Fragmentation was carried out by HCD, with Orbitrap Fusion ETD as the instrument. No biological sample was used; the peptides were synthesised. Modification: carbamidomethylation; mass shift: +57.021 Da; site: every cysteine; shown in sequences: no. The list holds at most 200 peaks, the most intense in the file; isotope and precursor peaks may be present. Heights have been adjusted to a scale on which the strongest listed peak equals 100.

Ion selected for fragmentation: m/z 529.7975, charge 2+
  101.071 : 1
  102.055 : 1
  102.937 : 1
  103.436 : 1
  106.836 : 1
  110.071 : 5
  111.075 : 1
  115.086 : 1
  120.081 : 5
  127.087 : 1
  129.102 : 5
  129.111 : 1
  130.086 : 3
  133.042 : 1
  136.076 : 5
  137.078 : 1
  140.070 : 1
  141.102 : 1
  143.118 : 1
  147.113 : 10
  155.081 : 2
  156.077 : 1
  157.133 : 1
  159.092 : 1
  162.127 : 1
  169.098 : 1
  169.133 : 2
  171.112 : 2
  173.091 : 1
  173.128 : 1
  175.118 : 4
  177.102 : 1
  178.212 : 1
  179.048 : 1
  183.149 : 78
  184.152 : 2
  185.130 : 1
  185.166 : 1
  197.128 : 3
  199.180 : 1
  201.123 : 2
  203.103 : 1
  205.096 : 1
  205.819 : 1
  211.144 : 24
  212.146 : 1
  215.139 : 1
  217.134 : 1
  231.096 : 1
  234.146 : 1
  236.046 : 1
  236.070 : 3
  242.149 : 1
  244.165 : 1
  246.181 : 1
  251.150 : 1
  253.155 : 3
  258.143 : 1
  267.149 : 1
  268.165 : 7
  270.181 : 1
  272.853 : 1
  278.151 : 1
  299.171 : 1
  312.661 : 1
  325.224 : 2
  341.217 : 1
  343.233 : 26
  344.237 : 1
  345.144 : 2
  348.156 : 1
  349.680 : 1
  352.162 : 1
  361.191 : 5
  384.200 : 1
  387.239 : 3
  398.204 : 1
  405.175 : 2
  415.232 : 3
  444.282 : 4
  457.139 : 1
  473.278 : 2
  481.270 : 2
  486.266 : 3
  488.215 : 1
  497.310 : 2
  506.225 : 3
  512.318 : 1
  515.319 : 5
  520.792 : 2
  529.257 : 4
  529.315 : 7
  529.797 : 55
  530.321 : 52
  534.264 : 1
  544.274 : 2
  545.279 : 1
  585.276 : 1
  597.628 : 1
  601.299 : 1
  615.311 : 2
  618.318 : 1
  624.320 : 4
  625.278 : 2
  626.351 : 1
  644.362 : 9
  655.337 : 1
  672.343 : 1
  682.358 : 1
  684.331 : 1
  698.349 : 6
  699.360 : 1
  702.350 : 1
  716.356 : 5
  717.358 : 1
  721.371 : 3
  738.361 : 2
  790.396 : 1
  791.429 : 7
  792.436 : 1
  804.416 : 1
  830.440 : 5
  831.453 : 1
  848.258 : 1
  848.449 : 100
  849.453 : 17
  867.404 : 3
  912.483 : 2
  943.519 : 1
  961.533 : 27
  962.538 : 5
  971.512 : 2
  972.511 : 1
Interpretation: PIGFEATPVK 99%
Chemical formula: C50H79N11O14
Share of listed intensity explained: 74%
Backbone bonds with an ion: 9 of 9
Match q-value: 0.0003
Neutral mass: 1057.580 Da
Peptide ends: one end was not made by the enzyme
Marked peaks: 147.113 y1+, 246.181 y2+, 343.233 y3+, 444.282 y4+, 515.319 y5+, 644.362 y6+, 791.429 y7+, 848.449 y8+, 961.533 y9+, 481.270 y9++, 211.144 b2+, 268.165 b3+, 415.232 b4+, 544.274 b5+, 615.311 b6+, 716.356 b7+, 912.483 b9+, 129.102 y1-H2O+, 130.086 y1-NH3+, 325.224 y3-H2O+, 497.310 y5-H2O+, 626.351 y6-H2O+, 830.440 y8-H2O+, 943.519 y9-H2O+, 698.349 b7-H2O+, 183.149 a2+, 387.239 a4+, 520.792 precursor-H2O++, 529.797 precursor++, 143.118 internal IG-CO, 155.081 internal AT-H2O, 169.133 internal PV-CO, 171.112 internal IG, 173.091 internal AT, 177.102 internal GF-CO, 197.128 internal PV, 205.096 internal GF, 348.156 internal FEA, 405.175 internal GFEA, 102.055 imm. E, 120.081 imm. F, 184.152 a2+ isotope, 212.146 b2+ isotope, 344.237 y3+ isotope, 545.279 b5+ isotope, 699.360 b7-H2O+ isotope, 717.358 b7+ isotope, 792.436 y7+ isotope, 831.453 y8-H2O+ isotope, 849.453 y8+ isotope, 962.538 y9+ isotope